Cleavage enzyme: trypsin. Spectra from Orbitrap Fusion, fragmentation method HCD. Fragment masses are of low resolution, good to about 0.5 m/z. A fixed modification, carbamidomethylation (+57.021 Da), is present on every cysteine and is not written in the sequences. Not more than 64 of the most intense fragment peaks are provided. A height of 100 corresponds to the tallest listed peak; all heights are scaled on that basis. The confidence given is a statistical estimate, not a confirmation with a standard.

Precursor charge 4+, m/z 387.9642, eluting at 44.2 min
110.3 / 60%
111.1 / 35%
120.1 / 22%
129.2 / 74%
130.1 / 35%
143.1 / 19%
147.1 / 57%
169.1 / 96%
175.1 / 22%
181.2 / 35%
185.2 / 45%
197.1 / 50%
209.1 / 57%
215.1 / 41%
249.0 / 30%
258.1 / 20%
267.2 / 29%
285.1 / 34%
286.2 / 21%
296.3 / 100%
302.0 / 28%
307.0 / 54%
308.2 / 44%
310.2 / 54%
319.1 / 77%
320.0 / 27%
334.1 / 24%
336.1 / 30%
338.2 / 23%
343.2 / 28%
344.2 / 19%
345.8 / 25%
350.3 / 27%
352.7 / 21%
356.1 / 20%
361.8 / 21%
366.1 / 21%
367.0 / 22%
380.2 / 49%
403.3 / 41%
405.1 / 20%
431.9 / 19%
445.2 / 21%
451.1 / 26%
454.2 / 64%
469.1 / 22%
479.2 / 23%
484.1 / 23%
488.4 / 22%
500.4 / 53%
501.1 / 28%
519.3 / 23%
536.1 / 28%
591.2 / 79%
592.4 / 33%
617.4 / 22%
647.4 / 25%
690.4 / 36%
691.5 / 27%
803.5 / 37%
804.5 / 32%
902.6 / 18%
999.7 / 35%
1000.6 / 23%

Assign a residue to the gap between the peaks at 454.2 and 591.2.
The interval measures 137.0 and matches histidine (H), residue mass 137.1.

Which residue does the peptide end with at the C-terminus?
It is lysine (K).

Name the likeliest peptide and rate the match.
VLEHAPVLVHFCK
Estimated confidence: 99%

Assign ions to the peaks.
H immonium	110.3
F immonium	120.1
y1-H2O	129.2
y1	147.1
a2	185.2
y2	307.0
y8+++	334.1
y5++	345.8
b10+++	366.1
y10+++	403.3
y3	454.2
b4	479.2
y12+++	484.1
y8++	500.4
y9++	536.1
y4	591.2
y4 13C	592.4
b6	647.4
y5	690.4
y6	803.5
y7	902.6
y8	999.7
y8 13C	1000.6

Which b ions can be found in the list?
b4, b6 and b10.